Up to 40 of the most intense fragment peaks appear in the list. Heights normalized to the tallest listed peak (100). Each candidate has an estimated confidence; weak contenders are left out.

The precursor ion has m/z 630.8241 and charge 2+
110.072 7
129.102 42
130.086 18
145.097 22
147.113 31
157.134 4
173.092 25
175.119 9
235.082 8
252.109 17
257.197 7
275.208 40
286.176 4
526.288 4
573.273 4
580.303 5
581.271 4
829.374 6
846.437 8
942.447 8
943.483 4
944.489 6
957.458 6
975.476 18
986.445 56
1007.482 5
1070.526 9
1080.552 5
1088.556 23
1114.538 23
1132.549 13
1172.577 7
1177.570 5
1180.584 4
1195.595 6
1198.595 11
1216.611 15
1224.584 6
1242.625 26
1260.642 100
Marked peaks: 147.113 y(1); 275.208 y(2); 975.476 y(8); 1088.556 y(9); 580.303 y(10)++; 173.092 b(2); 286.176 b(3); 986.445 b(9); 1114.538 b(10); 129.102 y(1)-H2O; 130.086 y(1)-NH3; 257.197 y(2)-H2O; 957.458 y(8)-H2O; 145.097 a(2); 1260.642 precursor
Peptide matches:
  TAIEGTYIDKK with a sodium ion in place of a proton (+21.982 Da); the site is not settled (prob. 90%)
Protein: Small ribosomal subunit protein uS17 N-terminal domain-containing protein (BJF96_g4375, A0A2J8F4N5); Position in protein: 51-61

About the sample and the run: Organism(s): Verticillium dahliae JR2. Sample details: strain: JR2; material: mycelium; medium: simulated xylem medium; time: 2 days; extract: GFP pull-down eluate. The enzyme used for digestion was trypsin. Instrument | Q Exactive HF. The peak lists were processed by MaxQuant, which moves fragments of known charge to their 1+ m/z.